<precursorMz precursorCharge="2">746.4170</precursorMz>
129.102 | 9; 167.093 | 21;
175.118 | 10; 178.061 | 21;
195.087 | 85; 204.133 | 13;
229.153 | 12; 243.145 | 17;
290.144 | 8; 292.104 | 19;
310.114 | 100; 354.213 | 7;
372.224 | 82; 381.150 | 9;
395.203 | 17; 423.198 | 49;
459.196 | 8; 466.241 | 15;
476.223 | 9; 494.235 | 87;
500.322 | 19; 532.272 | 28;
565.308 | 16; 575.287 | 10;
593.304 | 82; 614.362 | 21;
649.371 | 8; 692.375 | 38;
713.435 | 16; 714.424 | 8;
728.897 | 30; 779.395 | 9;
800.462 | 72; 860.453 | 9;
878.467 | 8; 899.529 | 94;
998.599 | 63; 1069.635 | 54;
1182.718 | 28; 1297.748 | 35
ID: GHDLAVVSVNKPAGK
Estimated confidence: secure, 99%
Molecular formula: C65H110N20O20
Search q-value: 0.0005
Measured neutral mass: 1490.819 Da
Ion assignments:
129.102 | 9 [y1-H2O]; 167.093 | 21 [a2];
175.118 | 10 [?]; 178.061 | 21 [?];
195.087 | 85 [b2]; 204.133 | 13 [y2];
229.153 | 12 [?]; 243.145 | 17 [internal-NK];
290.144 | 8 [?]; 292.104 | 19 [b3-H2O];
310.114 | 100 [b3]; 354.213 | 7 [y4-H2O];
372.224 | 82 [y4]; 381.150 | 9 [?];
395.203 | 17 [a4]; 423.198 | 49 [b4];
459.196 | 8 [?]; 466.241 | 15 [a5];
476.223 | 9 [b5-H2O]; 494.235 | 87 [b5];
500.322 | 19 [y5]; 532.272 | 28 [?];
565.308 | 16 [a6]; 575.287 | 10 [b6-H2O];
593.304 | 82 [b6]; 614.362 | 21 [y6];
649.371 | 8 [y13++]; 692.375 | 38 [b7];
713.435 | 16 [y7]; 714.424 | 8 [?];
728.897 | 30 [?]; 779.395 | 9 [?];
800.462 | 72 [y8]; 860.453 | 9 [?];
878.467 | 8 [b9]; 899.529 | 94 [y9];
998.599 | 63 [y10]; 1069.635 | 54 [y11];
1182.718 | 28 [y12]; 1297.748 | 35 [y13]

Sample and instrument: Sample conditions: organism: unclassified Chromatiaceae bacterium; strain: isolate SS13; material: cells. The peptides come from proteins digested with trypsin. The mass spectrometer used for acquisition was Q Exactive HF.